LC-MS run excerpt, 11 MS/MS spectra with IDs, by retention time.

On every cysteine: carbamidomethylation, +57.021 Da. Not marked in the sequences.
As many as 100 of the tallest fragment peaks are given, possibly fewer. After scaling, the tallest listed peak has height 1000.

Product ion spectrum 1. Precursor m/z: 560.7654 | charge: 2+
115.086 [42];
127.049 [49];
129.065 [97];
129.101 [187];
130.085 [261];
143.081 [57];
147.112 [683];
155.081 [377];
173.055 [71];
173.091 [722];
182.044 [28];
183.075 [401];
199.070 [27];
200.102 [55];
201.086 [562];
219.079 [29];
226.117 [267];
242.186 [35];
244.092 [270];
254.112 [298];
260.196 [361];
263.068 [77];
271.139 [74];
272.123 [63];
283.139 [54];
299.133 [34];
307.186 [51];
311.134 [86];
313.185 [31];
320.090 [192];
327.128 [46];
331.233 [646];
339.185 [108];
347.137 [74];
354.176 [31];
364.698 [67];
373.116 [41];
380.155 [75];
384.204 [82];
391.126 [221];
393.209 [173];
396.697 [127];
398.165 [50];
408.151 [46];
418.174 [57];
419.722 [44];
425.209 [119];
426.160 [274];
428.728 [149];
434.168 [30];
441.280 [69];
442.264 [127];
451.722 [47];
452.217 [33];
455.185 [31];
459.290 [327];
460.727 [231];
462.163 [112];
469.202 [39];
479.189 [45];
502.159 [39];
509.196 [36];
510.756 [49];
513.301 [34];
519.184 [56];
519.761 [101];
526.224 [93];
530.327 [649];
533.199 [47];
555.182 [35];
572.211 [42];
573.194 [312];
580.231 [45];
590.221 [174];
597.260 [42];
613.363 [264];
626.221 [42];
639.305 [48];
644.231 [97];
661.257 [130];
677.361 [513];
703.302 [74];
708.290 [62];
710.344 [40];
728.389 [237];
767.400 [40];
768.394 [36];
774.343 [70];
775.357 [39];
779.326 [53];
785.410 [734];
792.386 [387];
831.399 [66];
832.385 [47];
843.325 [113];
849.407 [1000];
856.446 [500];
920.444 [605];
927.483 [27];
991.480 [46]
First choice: EAAGDM[+15.9949]AQALK
Probability correct: 0.99
Formula: C45H77N13O18S | Explained intensity: 83% | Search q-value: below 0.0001 | Residues the ladder does not order: none
Marked peaks:
849.407  y8
785.410  y8-CH4SO
173.091  a2
147.112  y1
530.327  y5
331.233  y3
920.444  y9
201.086  b2
677.361  y6
856.446  y9-CH4SO
183.075  b2-H2O
792.386  y7
260.196  y2
459.290  y4
573.194  b6-H2O
254.112  b3-H2O
426.160  b5-H2O
244.092  internal-AGD
613.363  y6-CH4SO
130.085  y1-NH3
728.389  y7-CH4SO
460.727  y9²⁺
391.126  internal-AGDM[+15.9949]
320.090  internal-GDM[+15.9949]
129.101  y1-H2O
393.209  y8-CH4SO²⁺
428.728  y9-CH4SO²⁺
396.697  y7²⁺
442.264  y4-NH3
425.209  y8²⁺
843.325  b9-H2O
462.163  internal-DM[+15.9949]AQ
339.185  y6²⁺
644.231  b7-H2O
129.065  internal-AG
311.134  b4-H2O
263.068  internal-DM[+15.9949]
347.137  internal-M[+15.9949]AQ
271.139  internal-AQA
173.055  internal-GD
441.280  y4-H2O
364.698  y7-CH4SO²⁺
831.399  y8-H2O
272.123  b3
143.081  internal-AA
418.174  internal-M[+15.9949]AQA
200.102  internal-AQ
307.186  y6-CH4SO²⁺
451.722  y9-H2O²⁺
832.385  y8-NH3
991.480  y10
115.086  internal-AA-CO
775.357  y7-NH3
242.186  y2-H2O
513.301  y5-NH3
452.217  y9-NH3²⁺
313.185  internal-QAL
219.079  internal-M[+15.9949]A
927.483  y10-CH4SO

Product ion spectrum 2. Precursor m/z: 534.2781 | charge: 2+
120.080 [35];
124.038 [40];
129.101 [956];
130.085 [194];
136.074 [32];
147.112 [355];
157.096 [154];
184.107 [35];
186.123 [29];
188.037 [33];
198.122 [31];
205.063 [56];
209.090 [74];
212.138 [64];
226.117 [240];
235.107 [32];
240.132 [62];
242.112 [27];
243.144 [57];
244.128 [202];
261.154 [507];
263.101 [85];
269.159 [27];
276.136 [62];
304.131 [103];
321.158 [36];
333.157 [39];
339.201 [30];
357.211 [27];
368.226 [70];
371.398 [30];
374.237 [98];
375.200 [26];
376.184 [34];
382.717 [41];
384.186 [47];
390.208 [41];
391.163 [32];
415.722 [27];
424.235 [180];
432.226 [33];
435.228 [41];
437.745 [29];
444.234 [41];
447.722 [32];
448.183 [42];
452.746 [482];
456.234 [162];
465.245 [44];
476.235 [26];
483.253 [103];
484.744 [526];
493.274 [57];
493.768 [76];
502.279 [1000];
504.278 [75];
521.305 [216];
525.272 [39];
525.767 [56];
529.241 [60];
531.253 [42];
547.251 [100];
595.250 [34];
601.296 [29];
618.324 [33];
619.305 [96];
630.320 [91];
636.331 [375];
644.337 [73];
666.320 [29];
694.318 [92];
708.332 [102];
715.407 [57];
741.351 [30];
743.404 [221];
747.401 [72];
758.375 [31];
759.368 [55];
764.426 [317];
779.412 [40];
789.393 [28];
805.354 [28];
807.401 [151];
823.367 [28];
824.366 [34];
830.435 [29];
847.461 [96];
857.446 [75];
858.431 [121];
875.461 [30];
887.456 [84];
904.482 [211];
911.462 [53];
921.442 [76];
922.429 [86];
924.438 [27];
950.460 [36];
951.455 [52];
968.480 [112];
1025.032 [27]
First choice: VGM[+15.9949]KDFLNK
Probability correct: 0.99
Formula: C47H78N12O14S | Explained intensity: 80% | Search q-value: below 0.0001 | Residues the ladder does not order: none
Marked peaks:
502.279  prec-CH4SO²⁺
129.101  a2
484.744  y8²⁺
261.154  y2
452.746  y8-CH4SO²⁺
636.331  y5
147.112  y1
764.426  y6
743.404  b7-CH4SO
521.305  y4
904.482  y8-CH4SO
244.128  y2-NH3
130.085  y1-NH3
424.235  y7-CH4SO²⁺
456.234  y7²⁺
157.096  b2
807.401  b7
968.480  y8
304.131  b3
483.253  b5-CH4SO
547.251  b5
374.237  y3
619.305  y5-NH3
847.461  y7-CH4SO
694.318  b6
630.320  b6-CH4SO
263.101  internal-DF
921.442  b8
504.278  y4-NH3
857.446  b8-CH4SO
747.401  y6-NH3
368.226  b4-CH4SO
276.136  a3
240.132  b3-CH4SO
529.241  b5-H2O
243.144  y2-H2O
525.767  prec-NH3²⁺
205.063  internal-GM[+15.9949]
911.462  y7
951.455  y8-NH3
448.183  internal-GM[+15.9949]KD
382.717  y6²⁺
779.412  a7
525.272  prec-H2O²⁺
333.157  internal-GM[+15.9949]K
120.080  immonium F
376.184  internal-DFL
432.226  b4
618.324  y5-H2O
391.163  internal-M[+15.9949]KD
447.722  y7-NH3²⁺
235.107  internal-DF-CO
666.320  a6
789.393  b7-H2O
357.211  y3-NH3
476.235  y8-NH3²⁺
375.200  internal-FLN

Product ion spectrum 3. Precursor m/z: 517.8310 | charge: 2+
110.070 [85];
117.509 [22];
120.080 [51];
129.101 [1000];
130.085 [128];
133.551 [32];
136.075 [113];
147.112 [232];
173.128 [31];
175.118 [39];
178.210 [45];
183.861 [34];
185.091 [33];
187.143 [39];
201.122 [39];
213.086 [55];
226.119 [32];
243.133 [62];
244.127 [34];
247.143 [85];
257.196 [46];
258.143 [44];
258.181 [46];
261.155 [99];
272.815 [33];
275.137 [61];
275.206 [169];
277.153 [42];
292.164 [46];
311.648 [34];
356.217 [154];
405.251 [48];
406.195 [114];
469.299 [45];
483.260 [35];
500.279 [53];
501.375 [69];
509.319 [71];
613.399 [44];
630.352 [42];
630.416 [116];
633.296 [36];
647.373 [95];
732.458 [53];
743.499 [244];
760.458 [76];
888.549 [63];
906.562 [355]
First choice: KYIELIKK
Probability correct: 0.99
Formula: C50H87N11O12 | Explained intensity: 77% | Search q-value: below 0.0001 | Residues the ladder does not order: none
Marked peaks:
129.101  y1-H2O
906.562  y7
743.499  y6
147.112  y1
275.206  y2
356.217  internal-IEL
130.085  y1-NH3
630.416  y5
406.195  internal-YIE
136.075  immonium Y
647.373  b5
760.458  b6
509.319  prec-NH3²⁺
501.375  y4
888.549  b7
243.133  internal-IE
275.137  b2-NH3
732.458  a6
405.251  b3
258.181  y2-NH3
292.164  b2
257.196  y2-H2O
469.299  internal-IELI
277.153  internal-YI
630.352  b5-NH3

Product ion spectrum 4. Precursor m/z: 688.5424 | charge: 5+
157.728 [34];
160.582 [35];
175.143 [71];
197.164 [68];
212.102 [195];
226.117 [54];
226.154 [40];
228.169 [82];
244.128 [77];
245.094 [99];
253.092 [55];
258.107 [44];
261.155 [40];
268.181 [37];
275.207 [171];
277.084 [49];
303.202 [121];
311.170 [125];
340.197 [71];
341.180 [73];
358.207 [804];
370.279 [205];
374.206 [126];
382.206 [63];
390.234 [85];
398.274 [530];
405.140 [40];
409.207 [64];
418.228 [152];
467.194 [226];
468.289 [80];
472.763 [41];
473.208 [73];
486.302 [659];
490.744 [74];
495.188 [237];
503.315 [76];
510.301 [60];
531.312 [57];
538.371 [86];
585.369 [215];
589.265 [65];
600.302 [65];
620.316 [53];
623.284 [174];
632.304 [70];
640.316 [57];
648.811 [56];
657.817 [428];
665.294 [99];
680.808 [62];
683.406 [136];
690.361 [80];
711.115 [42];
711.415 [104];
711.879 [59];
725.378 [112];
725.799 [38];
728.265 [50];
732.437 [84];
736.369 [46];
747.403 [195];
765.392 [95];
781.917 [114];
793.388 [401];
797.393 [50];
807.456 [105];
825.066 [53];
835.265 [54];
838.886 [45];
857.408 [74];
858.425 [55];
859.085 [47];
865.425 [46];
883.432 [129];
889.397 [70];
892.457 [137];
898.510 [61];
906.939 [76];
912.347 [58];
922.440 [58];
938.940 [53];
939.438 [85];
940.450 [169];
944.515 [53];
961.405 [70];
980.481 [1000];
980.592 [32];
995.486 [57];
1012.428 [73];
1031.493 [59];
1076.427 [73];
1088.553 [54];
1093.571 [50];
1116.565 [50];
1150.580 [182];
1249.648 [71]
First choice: GAEM[+15.9949]IAHTIKPNVAIVTDVCHDTTTPM[+15.9949]IDKK
Probability correct: 0.90
Formula: C146H244N40O49S3 | Explained intensity: 17% | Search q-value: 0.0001 | Residues the ladder does not order: G1-E3, I5-A6, H7-I9, K10-N12, V13-A14, D18-T25, P26-M27
Marked peaks:
747.403  y6
275.207  y2
940.450  b9
683.406  y6-CH4SO
374.206  y6²⁺
781.917  b15²⁺
725.378  b14²⁺
939.438  y16²⁺ isotope
390.234  y3
503.315  y4
906.939  y16-CH4SO²⁺
857.408  y15-CH4SO²⁺
889.397  y15²⁺
589.265  b6
922.440  b9-H2O
640.316  b12²⁺
995.486  y17²⁺
938.940  y16²⁺
838.886  y14²⁺
258.107  b3
405.140  b4

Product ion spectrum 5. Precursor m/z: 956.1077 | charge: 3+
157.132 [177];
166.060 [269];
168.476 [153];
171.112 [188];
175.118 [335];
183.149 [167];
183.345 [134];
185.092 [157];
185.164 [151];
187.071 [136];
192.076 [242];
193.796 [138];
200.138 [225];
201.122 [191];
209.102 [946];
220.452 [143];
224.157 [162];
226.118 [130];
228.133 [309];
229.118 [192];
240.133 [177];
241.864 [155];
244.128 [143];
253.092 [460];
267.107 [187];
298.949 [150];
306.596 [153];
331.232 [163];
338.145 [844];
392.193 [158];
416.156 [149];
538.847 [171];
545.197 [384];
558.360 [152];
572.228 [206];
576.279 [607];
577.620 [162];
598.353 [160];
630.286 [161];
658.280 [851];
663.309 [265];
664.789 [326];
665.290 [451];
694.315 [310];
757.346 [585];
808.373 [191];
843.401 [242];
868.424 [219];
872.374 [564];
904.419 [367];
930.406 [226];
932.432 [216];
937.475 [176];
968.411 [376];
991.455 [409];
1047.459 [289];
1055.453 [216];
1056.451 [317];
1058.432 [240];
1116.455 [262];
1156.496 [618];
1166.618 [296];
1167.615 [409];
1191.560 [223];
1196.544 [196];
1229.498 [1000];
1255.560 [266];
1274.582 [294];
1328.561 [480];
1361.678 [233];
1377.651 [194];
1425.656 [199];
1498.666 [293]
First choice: HDYEIVDGEGNVIGIVTSGTM[+15.9949]SPSMNK
Probability correct: 0.99
Formula: C120H192N32O45S2 | Explained intensity: 44% | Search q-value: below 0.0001 | Residues the ladder does not order: H1-D2, G8-E9, G10-N11, G19-M21, P23-S24, M25-K27
Marked peaks:
1229.498  b11
658.280  b5
1156.496  y11
576.279  y5
757.346  b6
872.374  b7
1328.561  b12
253.092  b2
665.290  b12²⁺ isotope
545.197  b4
968.411  y9
904.419  y9-CH4SO
664.789  b12²⁺
1498.666  b14
1255.560  y12
663.309  y6
1058.432  b9
1191.560  y12-CH4SO
1055.453  y10
1425.656  y14
630.286  a5
392.193  y3
416.156  b3
244.128  y2-NH3

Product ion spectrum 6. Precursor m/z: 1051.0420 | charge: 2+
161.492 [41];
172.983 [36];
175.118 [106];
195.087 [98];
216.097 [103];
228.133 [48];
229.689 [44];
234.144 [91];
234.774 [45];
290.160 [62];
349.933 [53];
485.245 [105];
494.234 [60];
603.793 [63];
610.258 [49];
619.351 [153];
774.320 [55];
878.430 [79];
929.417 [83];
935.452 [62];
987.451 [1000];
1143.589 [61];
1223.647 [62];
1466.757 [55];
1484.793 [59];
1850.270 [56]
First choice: HGLADDGVIGIGTISALNYSK
Probability correct: 0.90
Formula: C92H149N25O31 | Explained intensity: 19% | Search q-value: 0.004 | Residues the ladder does not order: H1-G2, L3-D5, D6-I9, I11-Y19, S20-K21
Marked peaks:
195.087  b2
234.144  y2
878.430  b9
290.160  b3-H2O
1223.647  y12
935.452  b10
494.234  b5

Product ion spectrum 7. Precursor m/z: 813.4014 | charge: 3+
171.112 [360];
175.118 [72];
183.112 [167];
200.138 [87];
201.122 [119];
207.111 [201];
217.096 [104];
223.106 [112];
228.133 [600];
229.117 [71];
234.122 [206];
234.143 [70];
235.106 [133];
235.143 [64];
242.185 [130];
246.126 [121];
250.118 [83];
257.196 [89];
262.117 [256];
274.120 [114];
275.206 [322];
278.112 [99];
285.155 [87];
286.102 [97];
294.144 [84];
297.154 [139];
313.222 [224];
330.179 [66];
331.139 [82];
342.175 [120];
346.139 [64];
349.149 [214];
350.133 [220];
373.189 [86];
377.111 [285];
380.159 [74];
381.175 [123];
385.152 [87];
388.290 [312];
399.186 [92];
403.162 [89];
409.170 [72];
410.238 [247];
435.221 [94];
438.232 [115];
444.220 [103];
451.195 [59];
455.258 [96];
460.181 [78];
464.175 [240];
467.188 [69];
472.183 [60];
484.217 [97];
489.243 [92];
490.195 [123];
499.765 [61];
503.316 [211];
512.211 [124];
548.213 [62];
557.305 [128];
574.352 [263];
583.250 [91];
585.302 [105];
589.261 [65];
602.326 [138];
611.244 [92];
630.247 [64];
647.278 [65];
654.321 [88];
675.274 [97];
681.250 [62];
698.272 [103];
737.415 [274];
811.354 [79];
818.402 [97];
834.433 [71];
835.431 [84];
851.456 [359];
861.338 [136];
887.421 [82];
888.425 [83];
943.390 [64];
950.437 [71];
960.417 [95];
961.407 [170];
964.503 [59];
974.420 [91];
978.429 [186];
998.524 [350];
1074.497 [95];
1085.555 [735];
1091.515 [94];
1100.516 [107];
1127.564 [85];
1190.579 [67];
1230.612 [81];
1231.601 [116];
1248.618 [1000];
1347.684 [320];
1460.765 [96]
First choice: LGGLNFSECLVYSFNYADIKK
Probability correct: 0.99
Formula: C112H168N26O33S | Explained intensity: 71% | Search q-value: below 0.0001 | Residues the ladder does not order: L1-G2, L4-N5, S7-E8
Marked peaks:
1248.618  y10
1085.555  y9
228.133  b3
171.112  b2
851.456  y7
998.524  y8
275.206  y2
1347.684  y11
388.290  y3
377.111  internal-SEC
737.415  y6
574.352  y5
262.117  internal-NF
464.175  internal-NYAD
350.133  internal-YAD
349.149  internal-NFS
503.316  y4
234.122  internal-NF-CO
207.111  internal-FS-CO
978.429  b9
961.407  b9-NH3
602.326  b6
235.106  internal-FS
242.185  internal-IK
512.211  internal-YSFN
490.195  internal-SECL
246.126  internal-CL-CO
342.175  internal-GGLN
201.122  internal-DI-CO
1231.601  y10-NH3
438.232  b5-NH3
274.120  internal-CL
585.302  b6-NH3
217.096  internal-FS-H2O
278.112  internal-NY
818.402  b8
1460.765  y12
455.258  b5
960.417  b9-H2O
1091.515  b10
403.162  internal-ECL
257.196  y2-H2O
200.138  a3
385.152  internal-ECL-H2O
285.155  internal-GLN
373.189  internal-CLV
250.118  internal-NY-CO
331.139  internal-NFS-H2O
1230.612  y10-H2O
229.117  internal-DI
834.433  y7-NH3
950.437  a9
1190.579  b11
499.765  y8²⁺

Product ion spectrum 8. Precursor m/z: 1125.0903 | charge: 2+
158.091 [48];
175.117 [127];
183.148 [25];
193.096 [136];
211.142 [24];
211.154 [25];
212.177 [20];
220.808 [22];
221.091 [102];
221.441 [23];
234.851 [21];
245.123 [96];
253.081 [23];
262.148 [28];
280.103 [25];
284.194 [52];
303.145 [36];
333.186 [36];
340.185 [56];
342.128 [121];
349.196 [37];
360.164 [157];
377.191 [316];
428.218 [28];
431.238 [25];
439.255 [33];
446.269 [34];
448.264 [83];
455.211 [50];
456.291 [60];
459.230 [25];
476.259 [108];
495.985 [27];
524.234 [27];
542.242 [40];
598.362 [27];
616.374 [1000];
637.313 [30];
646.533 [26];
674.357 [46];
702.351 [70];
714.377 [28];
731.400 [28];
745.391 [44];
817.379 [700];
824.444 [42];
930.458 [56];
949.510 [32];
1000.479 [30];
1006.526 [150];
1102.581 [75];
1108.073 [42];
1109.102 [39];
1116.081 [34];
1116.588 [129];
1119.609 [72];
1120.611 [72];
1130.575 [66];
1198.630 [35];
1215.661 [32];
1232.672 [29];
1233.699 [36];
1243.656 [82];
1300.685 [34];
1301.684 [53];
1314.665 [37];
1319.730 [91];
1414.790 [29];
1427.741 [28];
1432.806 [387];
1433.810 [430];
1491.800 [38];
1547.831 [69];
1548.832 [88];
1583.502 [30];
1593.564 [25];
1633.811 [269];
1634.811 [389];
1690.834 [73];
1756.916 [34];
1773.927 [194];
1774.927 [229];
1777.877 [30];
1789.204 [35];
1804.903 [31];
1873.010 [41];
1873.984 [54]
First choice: GYRVPEDISIIGFADGILASR
Probability correct: 0.99
Formula: C101H161N27O31 | Explained intensity: 85% | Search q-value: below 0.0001 | Residues the ladder does not order: G1-Y2, P5-E6, S9-I10, F13-A14
Marked peaks:
616.374  y6
817.379  b7
1433.810  y14 isotope
1634.811  b15 isotope
1432.806  y14
377.191  b3
1633.811  b15
1774.927  y17 isotope
1773.927  y17
360.164  b3-NH3
1006.526  y10
193.096  a2
1116.588  prec-NH3²⁺
175.117  y1
342.128  internal-PED
476.259  b4
221.091  b2
245.123  y2-NH3
1319.730  y13
1548.832  y15 isotope
448.264  a4
1243.656  b11
1102.581  y11-NH3
1690.834  b16
1119.609  y11
1120.611  y11 isotope
702.351  b6
1547.831  y15
1130.575  b10
930.458  b8
1301.684  b12 isotope
284.194  internal-IIG
455.211  internal-PEDI
158.091  y1-NH3
674.357  a6
1873.010  y18
542.242  internal-PEDIS
349.196  a3
333.186  y3
1116.081  prec-H2O²⁺
1300.685  b12
446.269  y4
949.510  y9
1215.661  y12-NH3
1414.790  y14-H2O
262.148  y2
714.377  y7-NH3
731.400  y7
598.362  y6-H2O
459.230  b4-NH3

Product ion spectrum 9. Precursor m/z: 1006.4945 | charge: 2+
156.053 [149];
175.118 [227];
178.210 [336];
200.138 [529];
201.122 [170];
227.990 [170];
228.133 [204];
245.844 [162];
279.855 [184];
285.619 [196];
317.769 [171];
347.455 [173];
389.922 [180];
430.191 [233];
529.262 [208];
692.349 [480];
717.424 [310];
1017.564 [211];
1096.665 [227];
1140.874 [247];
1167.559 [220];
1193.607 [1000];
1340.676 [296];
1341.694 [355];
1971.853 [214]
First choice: NISDIEFPYQLPCFIR
Probability correct: 0.90
Formula: C93H138N22O26S | Explained intensity: 46% | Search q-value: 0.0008 | Residues the ladder does not order: N1-I2, S3-D4, I5-E6, P8-L11, P12-I15
Marked peaks:
1193.607  y9
200.138  a2
692.349  y5
1340.676  y10
430.191  b4
175.118  y1
228.133  b2
201.122  internal-IS

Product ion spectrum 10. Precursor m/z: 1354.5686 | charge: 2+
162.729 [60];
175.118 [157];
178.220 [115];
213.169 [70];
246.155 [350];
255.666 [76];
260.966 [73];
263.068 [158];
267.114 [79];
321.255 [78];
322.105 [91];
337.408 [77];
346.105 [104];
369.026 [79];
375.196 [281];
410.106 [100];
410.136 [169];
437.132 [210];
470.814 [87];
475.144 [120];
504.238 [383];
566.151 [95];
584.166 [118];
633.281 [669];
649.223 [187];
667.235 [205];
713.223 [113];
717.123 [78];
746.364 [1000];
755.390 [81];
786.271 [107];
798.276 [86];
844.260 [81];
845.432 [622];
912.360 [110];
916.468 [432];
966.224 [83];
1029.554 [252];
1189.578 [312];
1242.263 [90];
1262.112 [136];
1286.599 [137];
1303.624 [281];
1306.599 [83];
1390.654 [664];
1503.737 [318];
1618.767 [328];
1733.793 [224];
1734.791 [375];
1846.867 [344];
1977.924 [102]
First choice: SSM[+15.9949]DM[+15.9949]FMLDDLSNCLAVIEEEAR
Probability correct: 0.99
Formula: C110H178N28O43S4 | Explained intensity: 81% | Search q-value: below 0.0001 | Residues the ladder does not order: S1-M3
Marked peaks:
746.364  y6
633.281  y5
1390.654  y12
845.432  y7
916.468  y8
504.238  y4
1734.791  y15 isotope
246.155  y2
1846.867  y16
1618.767  y14
1503.737  y13
1189.578  y10
375.196  y3
1303.624  y11
1029.554  y9
1733.793  y15
437.132  b4
667.235  b6-CH4SO
410.136  internal-DM[+15.9949]F
263.068  internal-M[+15.9949]D
175.118  y1
1286.599  y11-NH3
584.166  b5
713.223  b6-H2O
1977.924  y17
410.106  internal-M[+15.9949]DM[+15.9949]
566.151  b5-H2O
322.105  b3
798.276  b7-CH4SO
844.260  b7-H2O

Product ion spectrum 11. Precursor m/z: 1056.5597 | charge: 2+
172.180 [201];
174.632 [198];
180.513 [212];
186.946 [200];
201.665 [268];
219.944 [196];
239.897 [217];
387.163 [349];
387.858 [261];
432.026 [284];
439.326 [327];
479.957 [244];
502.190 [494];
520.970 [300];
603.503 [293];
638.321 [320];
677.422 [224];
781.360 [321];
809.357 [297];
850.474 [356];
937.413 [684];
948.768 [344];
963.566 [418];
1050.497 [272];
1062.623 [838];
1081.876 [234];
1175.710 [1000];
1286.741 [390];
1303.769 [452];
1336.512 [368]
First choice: [-17.0265]-QFQDLGHQIVILVGSFTAR
Probability correct: 0.90
Formula: C97H150N26O27 | Explained intensity: 62% | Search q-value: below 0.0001 | Residues the ladder does not order: Q1-Q3, L5-H7, L12-V13, G14-R19
Marked peaks:
1175.710  y11
1062.623  y10
937.413  b8
502.190  b4
1303.769  y12
963.566  y9
1286.741  y12-NH3
850.474  y8
387.163  b3
439.326  internal-IVIL
781.360  a7
638.321  y6
809.357  b7
1050.497  b9

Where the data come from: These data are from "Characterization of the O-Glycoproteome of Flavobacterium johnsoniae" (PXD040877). Organism: Flavobacterium johnsoniae UW101. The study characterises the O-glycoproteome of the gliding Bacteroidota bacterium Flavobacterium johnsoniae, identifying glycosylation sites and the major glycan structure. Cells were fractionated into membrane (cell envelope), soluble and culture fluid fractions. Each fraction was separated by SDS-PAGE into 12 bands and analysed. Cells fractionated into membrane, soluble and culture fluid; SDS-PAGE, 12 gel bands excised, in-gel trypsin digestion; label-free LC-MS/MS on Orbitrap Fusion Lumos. Conditions of this sample: strain: UW101; material: soluble fraction; extract: SDS-PAGE gel bands, trypsin digest. The proteins underwent trypsin digestion. The experiment used Orbitrap Fusion Lumos as its mass spectrometer.